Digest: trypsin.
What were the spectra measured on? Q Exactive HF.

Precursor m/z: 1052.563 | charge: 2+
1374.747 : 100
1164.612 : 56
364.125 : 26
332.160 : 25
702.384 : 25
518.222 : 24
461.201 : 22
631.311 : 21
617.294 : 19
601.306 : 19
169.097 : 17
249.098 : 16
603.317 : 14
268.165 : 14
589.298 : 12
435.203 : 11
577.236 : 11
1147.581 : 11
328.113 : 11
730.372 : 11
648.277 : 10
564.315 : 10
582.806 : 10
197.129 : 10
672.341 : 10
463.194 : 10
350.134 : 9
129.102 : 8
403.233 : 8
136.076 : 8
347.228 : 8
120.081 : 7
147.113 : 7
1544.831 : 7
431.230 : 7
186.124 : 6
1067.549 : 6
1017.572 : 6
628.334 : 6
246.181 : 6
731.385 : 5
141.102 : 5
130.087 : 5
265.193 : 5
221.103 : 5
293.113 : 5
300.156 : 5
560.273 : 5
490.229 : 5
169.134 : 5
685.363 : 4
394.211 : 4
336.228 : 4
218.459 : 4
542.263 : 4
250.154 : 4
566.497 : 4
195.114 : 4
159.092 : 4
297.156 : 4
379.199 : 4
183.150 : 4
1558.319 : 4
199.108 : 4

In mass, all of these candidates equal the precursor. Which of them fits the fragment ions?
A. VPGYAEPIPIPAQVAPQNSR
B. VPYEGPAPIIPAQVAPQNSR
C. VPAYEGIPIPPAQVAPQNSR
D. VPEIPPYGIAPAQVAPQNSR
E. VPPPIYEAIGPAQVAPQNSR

Select C (VPAYEGIPIPPAQVAPQNSR). Matching the b and y ions to the spectrum gives 5 for A, 4 for B, 13 for C, 4 for D and 4 for E.

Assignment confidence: secure
Peaks accounted for: 601.306 (y5+) | 672.341 (y6+) | 1067.549 (y10+) | 1164.612 (y11+) | 582.806 (y11++) | 1374.747 (y13+) | 1544.831 (y15+) | 197.129 (b2+) | 268.165 (b3+) | 431.230 (b4+) | 560.273 (b5+) | 617.294 (b6+) | 730.372 (b7+) | 1147.581 (y11-NH3+) | 250.154 (b3-H2O+) | 542.263 (b5-H2O+) | 169.134 (a2+) | 403.233 (a4+) | 589.298 (a6+) | 702.384 (a7+) | 141.102 (PA-CO internal) | 169.097 (PA internal) | 195.114 (PP internal) | 293.113 (YE internal) | 297.156 (PAQ internal) | 300.156 (EGI internal) | 332.160 (PAY internal) | 350.134 (YEG internal) | 394.211 (PPAQ internal) | 461.201 (PAYE internal) | 518.222 (PAYEG internal) | 564.315 (PPAQVA internal) | 631.311 (PAYEGI internal) | 136.076 (immonium Y)